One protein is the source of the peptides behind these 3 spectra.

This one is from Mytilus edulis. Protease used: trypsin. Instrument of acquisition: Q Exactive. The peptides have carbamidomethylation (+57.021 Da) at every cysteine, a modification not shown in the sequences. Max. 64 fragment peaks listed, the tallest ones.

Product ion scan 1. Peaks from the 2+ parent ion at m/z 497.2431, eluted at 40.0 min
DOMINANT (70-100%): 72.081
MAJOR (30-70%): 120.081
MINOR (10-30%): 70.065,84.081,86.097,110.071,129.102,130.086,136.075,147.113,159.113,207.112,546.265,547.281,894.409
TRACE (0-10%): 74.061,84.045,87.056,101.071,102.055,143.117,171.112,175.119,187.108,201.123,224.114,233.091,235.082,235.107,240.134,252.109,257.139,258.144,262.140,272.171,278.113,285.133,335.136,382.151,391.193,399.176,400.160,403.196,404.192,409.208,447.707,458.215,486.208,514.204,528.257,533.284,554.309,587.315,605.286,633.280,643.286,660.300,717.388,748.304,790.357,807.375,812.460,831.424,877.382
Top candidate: VSFNHFDK
ID confidence: secure
Fragment matches:
  72.081 imm. V
  84.081 imm. K-NH3
  87.056 imm. N
  110.071 imm. H
  120.081 imm. F
  129.102 y1-H2O
  130.086 y1-NH3
  147.113 y1
  159.113 a2
  187.108 b2
  207.112 internal SF-CO
  224.114 internal NH-CO
  235.107 internal SF
  252.109 internal NH
  257.139 internal HF-CO
  262.140 y2
  285.133 internal HF
  391.193 y3-H2O
  399.176 internal FNH
  400.160 internal HFD
  404.192 y6²⁺
  409.208 y3
  447.707 y7²⁺
  486.208 internal SFNH
  514.204 internal NHFD
  528.257 y4-H2O
  546.265 y4
  643.286 y5-NH3
  790.357 y6-NH3
  807.375 y6
  877.382 y7-NH3
  894.409 y7

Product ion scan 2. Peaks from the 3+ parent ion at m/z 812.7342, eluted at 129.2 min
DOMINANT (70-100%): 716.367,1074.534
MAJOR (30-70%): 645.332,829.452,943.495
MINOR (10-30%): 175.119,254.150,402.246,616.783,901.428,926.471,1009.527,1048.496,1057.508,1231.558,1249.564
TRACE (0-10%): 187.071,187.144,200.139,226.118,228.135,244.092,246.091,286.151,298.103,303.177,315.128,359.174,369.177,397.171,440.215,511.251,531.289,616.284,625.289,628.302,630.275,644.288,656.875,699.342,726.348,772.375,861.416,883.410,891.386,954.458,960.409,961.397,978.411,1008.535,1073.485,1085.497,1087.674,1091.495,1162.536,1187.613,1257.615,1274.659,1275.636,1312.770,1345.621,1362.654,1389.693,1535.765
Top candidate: GTLGEADKEFNSIMNLANEVQR
ID confidence: secure
Fragment matches:
  175.119 y1
  187.071 internal GE
  200.139 internal NL-CO
  228.135 internal NL
  244.092 internal NE
  246.091 internal MN
  254.150 b3-H2O
  286.151 y2-NH3
  303.177 y2
  315.128 internal ANE
  359.174 internal IMN
  402.246 y3
  440.215 b5-H2O
  511.251 b6-H2O
  531.289 y4
  616.284 b12-H2O²⁺
  616.783 b12-H2O²⁺ 13C
  625.289 b12²⁺
  628.302 y5-NH3
  644.288 b7
  645.332 y5
  699.342 y6-NH3
  716.367 y6
  829.452 y7
  883.410 b9-H2O
  901.428 b9
  926.471 y8-NH3
  943.495 y8
  954.458 y16²⁺
  1048.496 b10
  1057.508 y9-NH3
  1074.534 y9
  1162.536 b11
  1187.613 y10
  1231.558 b12-H2O
  1249.564 b12
  1257.615 y11-NH3
  1274.659 y11
  1345.621 b13-NH3
  1362.654 b13
  1535.765 y13

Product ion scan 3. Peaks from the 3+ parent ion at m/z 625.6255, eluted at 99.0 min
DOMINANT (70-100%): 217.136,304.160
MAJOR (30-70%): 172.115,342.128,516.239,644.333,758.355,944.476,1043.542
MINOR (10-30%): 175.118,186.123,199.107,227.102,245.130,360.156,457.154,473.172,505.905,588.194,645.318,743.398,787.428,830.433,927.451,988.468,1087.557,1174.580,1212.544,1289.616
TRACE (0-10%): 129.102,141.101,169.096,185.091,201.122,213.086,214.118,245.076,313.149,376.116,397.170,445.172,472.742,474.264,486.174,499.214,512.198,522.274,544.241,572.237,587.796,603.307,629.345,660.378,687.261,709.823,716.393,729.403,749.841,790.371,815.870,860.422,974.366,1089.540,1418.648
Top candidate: MLDPEDMVNSVKPDER
ID confidence: secure
Fragment matches:
  175.118 y1
  185.091 internal DP-CO
  186.123 internal VN-CO
  199.107 internal PE-CO
  213.086 internal DP
  214.118 internal VN
  217.136 a2
  227.102 internal PE
  245.076 internal ED
  245.130 b2
  304.160 y2
  342.128 internal DPE
  360.156 b3
  376.116 internal EDM
  457.154 internal DPED
  472.742 y8²⁺
  499.214 y4-NH3
  505.905 y13³⁺
  516.239 y4
  522.274 y9²⁺
  572.237 internal PEDMV
  587.796 y10²⁺
  644.333 y5
  709.823 y12²⁺
  743.398 y6
  749.841 y13-NH3²⁺
  758.355 y13²⁺
  815.870 y14²⁺
  830.433 y7
  927.451 y8-NH3
  944.476 y8
  1043.542 y9
  1174.580 y10
  1289.616 y11
  1418.648 y12

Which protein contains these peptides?
F-actin cross-linking protein (MEDL_7186, A0A8S3Q5J1).

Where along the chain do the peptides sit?
MLDPEDMVNSVKPDER (218-233), GTLGEADKEFNSIMNLANEVQR (553-574), VSFNHFDK (749-756).

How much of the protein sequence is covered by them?
46 of 888 residues (5%).